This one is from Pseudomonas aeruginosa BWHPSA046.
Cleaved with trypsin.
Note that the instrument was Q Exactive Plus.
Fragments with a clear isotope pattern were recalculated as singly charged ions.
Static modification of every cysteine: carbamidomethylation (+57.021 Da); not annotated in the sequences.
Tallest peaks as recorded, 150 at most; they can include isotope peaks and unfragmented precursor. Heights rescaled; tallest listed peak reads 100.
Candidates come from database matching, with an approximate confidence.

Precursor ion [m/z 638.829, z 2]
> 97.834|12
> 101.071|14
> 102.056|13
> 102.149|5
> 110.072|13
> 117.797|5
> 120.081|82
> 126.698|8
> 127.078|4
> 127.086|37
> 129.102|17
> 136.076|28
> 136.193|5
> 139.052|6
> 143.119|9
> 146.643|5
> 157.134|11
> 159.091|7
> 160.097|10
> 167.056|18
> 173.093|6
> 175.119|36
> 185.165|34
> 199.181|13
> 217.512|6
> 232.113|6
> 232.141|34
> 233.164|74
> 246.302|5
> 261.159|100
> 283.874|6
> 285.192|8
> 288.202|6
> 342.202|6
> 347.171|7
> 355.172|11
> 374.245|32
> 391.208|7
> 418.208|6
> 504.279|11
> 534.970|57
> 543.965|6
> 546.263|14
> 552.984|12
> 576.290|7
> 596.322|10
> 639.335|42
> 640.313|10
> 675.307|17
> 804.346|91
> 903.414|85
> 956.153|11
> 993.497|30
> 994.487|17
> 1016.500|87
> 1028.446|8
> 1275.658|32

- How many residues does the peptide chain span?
  A total of 11 residues.

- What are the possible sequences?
  FLLVEEQADGR
Reliability: confident
Other possibilities: nothing close

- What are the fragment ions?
  261.159 -> b2 | 804.346 -> y7 | 1016.500 -> y9 | 903.414 -> y8 | 120.081 -> imm F | 233.164 -> a2 | 175.119 -> y1 | 232.141 -> y2 | 374.245 -> b3 | 675.307 -> y6 | 101.071 -> imm Q | 546.263 -> y5 | 102.056 -> imm E | 347.171 -> y3 | 418.208 -> y4 | 342.202 -> int LVE

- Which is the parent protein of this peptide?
  Phosphatase NudJ (nudJ, A0A080VDE6), residues 19 to 29.

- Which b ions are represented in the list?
  b2 and b3.

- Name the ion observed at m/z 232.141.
  The signal at m/z 232.141 corresponds to y2, namely the last 2 residues (GR), charge 1+.